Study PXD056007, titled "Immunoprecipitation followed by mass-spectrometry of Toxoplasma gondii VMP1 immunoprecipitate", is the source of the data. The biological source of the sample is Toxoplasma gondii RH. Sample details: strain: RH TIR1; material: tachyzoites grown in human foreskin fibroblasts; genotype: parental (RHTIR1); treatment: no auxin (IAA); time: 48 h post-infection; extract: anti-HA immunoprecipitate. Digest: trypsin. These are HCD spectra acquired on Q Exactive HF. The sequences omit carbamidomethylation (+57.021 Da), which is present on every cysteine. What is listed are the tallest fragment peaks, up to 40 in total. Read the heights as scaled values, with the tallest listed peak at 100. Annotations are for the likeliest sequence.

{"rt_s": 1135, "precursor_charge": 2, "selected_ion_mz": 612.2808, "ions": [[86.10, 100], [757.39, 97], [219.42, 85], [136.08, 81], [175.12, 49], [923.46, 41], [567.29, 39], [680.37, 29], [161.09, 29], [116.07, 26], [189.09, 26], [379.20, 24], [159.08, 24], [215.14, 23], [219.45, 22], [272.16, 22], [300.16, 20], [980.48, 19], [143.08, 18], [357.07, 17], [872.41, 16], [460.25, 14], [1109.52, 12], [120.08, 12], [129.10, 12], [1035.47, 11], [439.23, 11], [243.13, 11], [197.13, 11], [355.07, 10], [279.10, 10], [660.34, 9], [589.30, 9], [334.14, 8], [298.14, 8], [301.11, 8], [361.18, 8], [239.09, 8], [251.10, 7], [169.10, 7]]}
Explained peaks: {"y1 +R": 175.12, "y3 +AD": 361.18, "y4 +V": 460.25, "y5 +E": 589.30, "y6 +A": 660.34, "y7 +P": 757.39, "y7++": 379.20, "y8 +D": 872.41, "y9 +Y": 1035.47, "b2 +ST": 189.09, "b3-H2O": 334.14, "a2": 161.09, "internal PAE": 298.14, "internal AEV": 300.16, "imm. Y": 136.08}
First choice: STYDPAEVADR
Reliability: 99%
Chemical formula: C51H78N14O21
Calculated monoisotopic mass: 1222.5466 Da